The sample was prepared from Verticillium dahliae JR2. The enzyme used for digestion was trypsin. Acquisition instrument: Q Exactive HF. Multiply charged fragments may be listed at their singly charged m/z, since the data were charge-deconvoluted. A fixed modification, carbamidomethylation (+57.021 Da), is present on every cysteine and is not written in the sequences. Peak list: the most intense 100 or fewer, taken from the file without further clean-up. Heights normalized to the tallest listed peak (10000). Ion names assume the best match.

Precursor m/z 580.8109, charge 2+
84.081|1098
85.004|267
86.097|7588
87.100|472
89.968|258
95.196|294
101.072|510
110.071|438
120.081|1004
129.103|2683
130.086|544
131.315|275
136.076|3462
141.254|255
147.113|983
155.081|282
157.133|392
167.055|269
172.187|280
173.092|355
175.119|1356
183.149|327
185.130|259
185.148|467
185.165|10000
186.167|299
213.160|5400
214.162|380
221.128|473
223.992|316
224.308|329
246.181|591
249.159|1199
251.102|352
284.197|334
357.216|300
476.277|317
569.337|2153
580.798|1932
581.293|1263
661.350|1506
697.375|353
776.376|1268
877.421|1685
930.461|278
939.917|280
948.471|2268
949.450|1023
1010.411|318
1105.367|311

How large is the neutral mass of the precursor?
In daltons, 1159.607, from (m/z − 1.00728) × 2.

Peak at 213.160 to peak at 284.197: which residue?
The gap equals 71.037 and corresponds to alanine (A), which has a residue mass of 71.037.

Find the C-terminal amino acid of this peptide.
Lysine, K.

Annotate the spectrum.
147.113: y1 +K; 246.181: y2 +V; 476.277: y4 +TE; 661.350: y7 +GGA; 776.376: y8 +D; 877.421: y9 +T; 948.471: y10 +A; 213.160: b2 +VL; 284.197: b3 +A; 129.103: y1-H2O; 130.086: y1-NH3; 357.216: y3-H2O; 930.461: y10-H2O; 185.165: a2; 155.081: internal-AT-H2O; 157.133: internal-LA-CO; 173.092: internal-AT; 185.130: internal-LA; 84.081: K-NH3 immonium; 86.097: L/I immonium; 87.100: L/I immonium isotope; 186.167: a2 isotope; 214.162: b2 isotope

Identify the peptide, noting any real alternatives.
1) VLATDGGATEVK 0.99